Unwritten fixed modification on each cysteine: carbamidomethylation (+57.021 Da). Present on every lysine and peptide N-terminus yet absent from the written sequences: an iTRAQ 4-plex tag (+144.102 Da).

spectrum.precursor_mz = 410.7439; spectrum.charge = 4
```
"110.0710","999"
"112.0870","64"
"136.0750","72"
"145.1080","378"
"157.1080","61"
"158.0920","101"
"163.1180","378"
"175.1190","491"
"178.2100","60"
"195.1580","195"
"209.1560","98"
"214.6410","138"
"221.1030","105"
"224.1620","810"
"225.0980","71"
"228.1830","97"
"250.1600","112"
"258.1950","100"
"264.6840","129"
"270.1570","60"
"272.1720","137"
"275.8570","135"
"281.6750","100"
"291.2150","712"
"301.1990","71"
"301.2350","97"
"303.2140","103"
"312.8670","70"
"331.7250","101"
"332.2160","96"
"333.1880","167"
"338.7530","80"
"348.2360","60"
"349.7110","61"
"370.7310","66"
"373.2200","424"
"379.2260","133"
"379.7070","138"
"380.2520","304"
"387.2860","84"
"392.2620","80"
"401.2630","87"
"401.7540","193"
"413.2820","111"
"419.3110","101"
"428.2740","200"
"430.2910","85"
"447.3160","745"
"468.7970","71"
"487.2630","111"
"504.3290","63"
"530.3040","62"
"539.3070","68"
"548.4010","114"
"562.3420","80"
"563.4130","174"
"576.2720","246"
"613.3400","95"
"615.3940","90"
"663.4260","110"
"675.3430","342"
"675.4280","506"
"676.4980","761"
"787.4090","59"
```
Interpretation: KVLSHTEEHK - 0.90
Modified residues: only the fixed ones | Elemental formula: C64[13C]9H122N19[15N]3O20 | Calculated monoisotopic mass: 1638.9419 Da | Precursor mass error: +2.8 ppm | Explained intensity: 23% | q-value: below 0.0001 | Species: Mus musculus | Order taken from the database: V2-H5, T6-E8
Assignments: [(110.0710, "immonium H"), (291.2150, "y1"), (145.1080, "tag ion"), (428.2740, "y2"), (214.6410, "y2++"), (209.1560, "b1++"), (468.7970, "b6-H2O++"), (539.3070, "y3-H2O"), (270.1570, "y3-H2O++"), (787.4090, "y5")]

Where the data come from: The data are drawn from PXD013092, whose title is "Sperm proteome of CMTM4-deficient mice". Organism(s): Mus musculus. The sample: material: sperm; itraq mix: Cmtm4 knockout and wild type. Cleavage enzyme: trypsin. Spectrometer: Q Exactive.